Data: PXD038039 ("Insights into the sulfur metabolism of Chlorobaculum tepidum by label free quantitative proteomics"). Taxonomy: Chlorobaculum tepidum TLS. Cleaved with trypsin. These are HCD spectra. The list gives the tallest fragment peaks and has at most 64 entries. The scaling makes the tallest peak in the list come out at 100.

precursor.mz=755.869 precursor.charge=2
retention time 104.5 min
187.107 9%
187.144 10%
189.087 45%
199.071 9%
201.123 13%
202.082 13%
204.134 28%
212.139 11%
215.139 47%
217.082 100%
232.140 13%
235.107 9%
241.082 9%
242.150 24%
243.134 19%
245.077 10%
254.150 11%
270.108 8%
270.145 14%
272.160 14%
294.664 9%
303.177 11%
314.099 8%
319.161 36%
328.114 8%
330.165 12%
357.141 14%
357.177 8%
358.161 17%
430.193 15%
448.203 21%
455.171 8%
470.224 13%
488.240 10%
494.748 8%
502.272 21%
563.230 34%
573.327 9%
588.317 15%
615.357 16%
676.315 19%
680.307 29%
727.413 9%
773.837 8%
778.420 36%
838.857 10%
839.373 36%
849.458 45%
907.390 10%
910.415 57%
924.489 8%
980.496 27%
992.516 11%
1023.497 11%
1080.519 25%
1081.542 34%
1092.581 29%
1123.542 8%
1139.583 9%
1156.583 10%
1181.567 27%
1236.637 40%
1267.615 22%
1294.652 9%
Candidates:
1. SEITGIAYIDEN(+0.98)GK [near certain, 99%]
Chemical formula: C65H103N15O26
Theoretical neutral mass: 1509.7199 Da
Backbone bonds with an ion: 11 of 13
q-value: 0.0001
Protein: Magnesium-protoporphyrin IX monomethyl ester oxidative cyclase, 66 kDa subunit (bchE, H2VFK1)
Organism: Chlorobaculum tepidum
Observed mass: 1509.723 Da
Residues whose order the peaks leave open: S1-E2, G13-K14
Peak labels:
187.107 9% = y2-NH3
187.144 10% = internal IT-CO
189.087 45% = a2
199.071 9% = b2-H2O
201.123 13% = unknown
202.082 13% = unknown
204.134 28% = y2
212.139 11% = unknown
215.139 47% = internal IT
217.082 100% = b2
232.140 13% = unknown
235.107 9% = internal AY
241.082 9% = unknown
242.150 24% = internal GIA
243.134 19% = internal EI
245.077 10% = internal DE
254.150 11% = internal ITG-H2O
270.108 8% = unknown
270.145 14% = unknown
272.160 14% = internal ITG
294.664 9% = unknown
303.177 11% = unknown
314.099 8% = unknown
319.161 36% = y3
328.114 8% = unknown
330.165 12% = b3
357.141 14% = unknown
357.177 8% = unknown
358.161 17% = internal IDE
430.193 15% = y4-H2O
448.203 21% = y4
455.171 8% = unknown
470.224 13% = b5-H2O
488.240 10% = b5
494.748 8% = unknown
502.272 21% = unknown
563.230 34% = y5
573.327 9% = unknown
588.317 15% = unknown
615.357 16% = unknown
676.315 19% = y6
680.307 29% = unknown
727.413 9% = unknown
773.837 8% = unknown
778.420 36% = unknown
838.857 10% = unknown
839.373 36% = y7
849.458 45% = unknown
907.390 10% = unknown
910.415 57% = y8
924.489 8% = unknown
980.496 27% = unknown
992.516 11% = unknown
1023.497 11% = y9
1080.519 25% = y10
1081.542 34% = unknown
1092.581 29% = unknown
1123.542 8% = unknown
1139.583 9% = unknown
1156.583 10% = unknown
1181.567 27% = y11
1236.637 40% = unknown
1267.615 22% = unknown
1294.652 9% = y12